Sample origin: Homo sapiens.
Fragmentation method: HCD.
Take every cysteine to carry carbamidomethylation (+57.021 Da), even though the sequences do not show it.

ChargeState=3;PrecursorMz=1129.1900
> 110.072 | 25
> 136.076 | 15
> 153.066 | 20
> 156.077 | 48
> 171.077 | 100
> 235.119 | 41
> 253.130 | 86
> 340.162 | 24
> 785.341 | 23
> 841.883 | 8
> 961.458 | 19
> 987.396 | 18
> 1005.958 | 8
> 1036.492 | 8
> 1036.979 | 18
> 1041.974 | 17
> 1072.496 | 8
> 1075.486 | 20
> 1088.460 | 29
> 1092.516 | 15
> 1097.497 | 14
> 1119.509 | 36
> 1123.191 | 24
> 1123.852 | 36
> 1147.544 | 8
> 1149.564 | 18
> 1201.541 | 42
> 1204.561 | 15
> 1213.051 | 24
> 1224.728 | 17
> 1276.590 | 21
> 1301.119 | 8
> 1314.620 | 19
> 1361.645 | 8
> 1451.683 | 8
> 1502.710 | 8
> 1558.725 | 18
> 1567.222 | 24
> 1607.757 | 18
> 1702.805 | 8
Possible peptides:
  (ac)-ELYSEGLGAWGVAQAEGSSHILTSDSTEQSPH: probable
Mods: acetylation on the N-terminus
Theoretical neutral mass: 3384.5382 Da
Protein: Connector enhancer of kinase suppressor of ras 1 (CNKSR1, Q969H4)
Identified fragments: imm. H at 110.072; imm. Y at 136.076; y1 at 156.077; y2-H2O at 235.119; y2 at 253.130; y3 at 340.162; y7 at 785.341; y16^2+ at 841.883; y9 at 987.396; y19^2+ at 1005.958; y10 at 1088.460; y22^2+ at 1119.509; prec-H2O^3+ at 1123.191; b22^2+ at 1149.564; y11 at 1201.541; y25^2+ at 1276.590; b25^2+ at 1301.119; y12 at 1314.620; y27^2+ at 1361.645; y13 at 1451.683; b30-NH3^2+ at 1558.725; b30^2+ at 1567.222; y31^2+ at 1607.757